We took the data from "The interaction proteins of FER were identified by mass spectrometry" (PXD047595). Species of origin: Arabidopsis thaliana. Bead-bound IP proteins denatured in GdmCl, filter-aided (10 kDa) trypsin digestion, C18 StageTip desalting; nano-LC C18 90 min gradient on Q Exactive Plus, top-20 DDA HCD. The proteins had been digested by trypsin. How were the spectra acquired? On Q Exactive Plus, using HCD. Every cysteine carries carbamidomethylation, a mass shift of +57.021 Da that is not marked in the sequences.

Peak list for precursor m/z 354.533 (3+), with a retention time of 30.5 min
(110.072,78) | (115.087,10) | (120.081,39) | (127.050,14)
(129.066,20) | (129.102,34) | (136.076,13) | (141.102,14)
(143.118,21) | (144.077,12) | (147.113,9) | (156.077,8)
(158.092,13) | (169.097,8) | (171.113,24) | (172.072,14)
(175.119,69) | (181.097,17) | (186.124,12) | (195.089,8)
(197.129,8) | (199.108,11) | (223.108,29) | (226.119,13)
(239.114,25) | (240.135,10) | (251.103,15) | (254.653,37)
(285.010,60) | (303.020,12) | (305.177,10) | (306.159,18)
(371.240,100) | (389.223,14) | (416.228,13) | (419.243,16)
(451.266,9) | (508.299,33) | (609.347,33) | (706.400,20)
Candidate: NGLAPTHPVR
Probability correct: 99%
Next best: nothing close
Formula: C46H76N16O13 | Calculated mass: 1060.5778 Da | Intensity explained: 62% | Cleavages seen: 7 of 9 | Neutral mass: 1060.577 Da | Specificity: one end was not made by the enzyme | Order not fixed by the main ion series: N1-G2, P8-V9
Matched peaks: Imm-H at 110.072 | internal AP-CO at 141.102 | internal GL-CO at 143.118 | a2 at 144.077 | y1-NH3 at 158.092 | internal AP at 169.097 | internal GL at 171.113 | b2 at 172.072 | y1 at 175.119 | internal PT-H2O at 181.097 | y3(2+) at 186.124 | internal PV at 197.129 | internal PT at 199.108 | internal TH at 239.114 | y4(2+) at 254.653 | y5(2+) at 305.177 | y3 at 371.240 | y7(2+) at 389.223 | y4 at 508.299 | y5 at 609.347 | y6 at 706.400